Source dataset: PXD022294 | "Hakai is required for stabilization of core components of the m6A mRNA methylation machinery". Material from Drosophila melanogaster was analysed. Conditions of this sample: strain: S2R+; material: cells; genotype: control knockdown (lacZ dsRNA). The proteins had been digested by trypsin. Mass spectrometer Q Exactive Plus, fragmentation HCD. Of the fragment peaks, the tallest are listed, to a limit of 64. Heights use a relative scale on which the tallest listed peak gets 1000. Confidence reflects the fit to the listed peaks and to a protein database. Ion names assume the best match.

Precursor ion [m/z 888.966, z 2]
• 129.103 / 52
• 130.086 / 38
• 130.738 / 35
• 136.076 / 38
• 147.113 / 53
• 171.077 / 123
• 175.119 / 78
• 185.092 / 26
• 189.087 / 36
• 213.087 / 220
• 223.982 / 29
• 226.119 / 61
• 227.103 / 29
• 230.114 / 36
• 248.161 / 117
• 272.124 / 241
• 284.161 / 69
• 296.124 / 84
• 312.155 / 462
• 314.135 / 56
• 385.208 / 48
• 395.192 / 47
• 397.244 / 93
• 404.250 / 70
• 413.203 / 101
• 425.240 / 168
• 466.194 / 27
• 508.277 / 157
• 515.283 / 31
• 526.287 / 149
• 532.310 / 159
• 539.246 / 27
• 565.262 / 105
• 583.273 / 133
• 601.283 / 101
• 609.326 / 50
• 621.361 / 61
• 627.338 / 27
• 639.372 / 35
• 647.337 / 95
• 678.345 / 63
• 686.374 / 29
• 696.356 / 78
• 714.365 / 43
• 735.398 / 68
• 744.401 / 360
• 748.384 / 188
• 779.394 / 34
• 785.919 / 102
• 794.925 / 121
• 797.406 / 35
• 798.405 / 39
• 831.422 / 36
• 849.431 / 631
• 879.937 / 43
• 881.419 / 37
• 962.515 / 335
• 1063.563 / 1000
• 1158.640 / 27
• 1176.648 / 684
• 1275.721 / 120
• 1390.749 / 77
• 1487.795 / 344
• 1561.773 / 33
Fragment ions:
* 129.10 = y1-H2O
* 130.09 = y1-NH3
* 147.11 = y1
* 171.08 = b2-H2O
* 185.09 = internal-PD-CO
* 189.09 = b2
* 213.09 = internal-PD
* 248.16 = y2
* 272.12 = b3-H2O
* 296.12 = internal-TPD-H2O
* 312.16 = internal-PDV
* 314.14 = internal-TPD
* 404.25 = y4
* 413.20 = internal-TPDV
* 425.24 = internal-PDVI
* 515.28 = y5-NH3
* 526.29 = internal-PDVIT
* 532.31 = y5
* 583.27 = b6-H2O
* 601.28 = b6
* 639.37 = internal-PDVITI
* 647.34 = y6
* 686.37 = a7
* 696.36 = b7-H2O
* 714.37 = b7
* 735.40 = y14-H2O 2+
* 744.40 = y14 2+
* 748.38 = y7
* 785.92 = y15-H2O 2+
* 794.93 = y15 2+
* 797.41 = b8-H2O
* 831.42 = y8-H2O
* 849.43 = y8
* 962.52 = y9
* 1063.56 = y10
* 1158.64 = y11-H2O
* 1176.65 = y11
* 1275.72 = y12
* 1390.75 = y13
* 1487.80 = y14
First choice: STTPDVITITTDQGVTK [0.99]
Mods: none; Elemental formula: C75H129N19O30; Monoisotopic mass: 1775.9153 Da; Intensity explained: 84%; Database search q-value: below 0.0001; Protein: Kismet, isoform C (kis, B7Z002); Residues: 4023-4039; Measured neutral mass: 1775.917 Da; Order not shown by the fragments: S1-T2, G14-V15